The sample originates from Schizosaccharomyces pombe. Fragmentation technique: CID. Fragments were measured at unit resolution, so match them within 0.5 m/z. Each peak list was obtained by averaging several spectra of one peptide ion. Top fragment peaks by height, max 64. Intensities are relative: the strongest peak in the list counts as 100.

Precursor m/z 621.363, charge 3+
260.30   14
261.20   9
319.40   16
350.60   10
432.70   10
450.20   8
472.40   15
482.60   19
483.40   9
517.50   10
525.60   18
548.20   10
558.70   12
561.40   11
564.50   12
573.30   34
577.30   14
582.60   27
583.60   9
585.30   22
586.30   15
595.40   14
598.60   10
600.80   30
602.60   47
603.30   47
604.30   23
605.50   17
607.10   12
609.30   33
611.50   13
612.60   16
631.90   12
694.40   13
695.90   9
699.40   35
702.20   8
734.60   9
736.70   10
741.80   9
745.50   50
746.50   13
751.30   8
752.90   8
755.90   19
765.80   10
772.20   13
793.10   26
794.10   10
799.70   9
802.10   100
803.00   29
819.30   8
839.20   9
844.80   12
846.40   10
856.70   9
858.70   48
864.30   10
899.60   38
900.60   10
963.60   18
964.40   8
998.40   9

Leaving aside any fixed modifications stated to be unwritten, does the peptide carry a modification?
No.

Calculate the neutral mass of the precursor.
That works out to 1861.067 Da: (m/z − 1.00728) × 3.

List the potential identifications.
EIQHENIVSLVQVLLK
Confidence: 99%

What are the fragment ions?
260.30 → y2
319.40 → b5++
450.20 → y8++
472.40 → y4
482.60 → b8++
573.30 → b10-H2O++
582.60 → b10++
631.90 → b11++
695.90 → b12++
699.40 → y6
745.50 → b13++
751.30 → b6
802.10 → b14++
846.40 → b7-H2O
858.70 → b15++
899.60 → y8
900.60 → y8 13C
963.60 → b8
964.40 → b8 13C

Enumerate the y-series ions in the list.
y2, y4, y6 and y8.

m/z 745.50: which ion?
Assignment for m/z 745.50: b13++, i.e. the first 13 residues (EIQHENIVSLVQV), charge 2+.

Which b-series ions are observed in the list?
b5, b6, b8, b10, b11, b12, b13, b14 and b15.

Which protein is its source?
Serine/threonine-protein kinase srb10 (srb10, O13958), residues 67 to 82.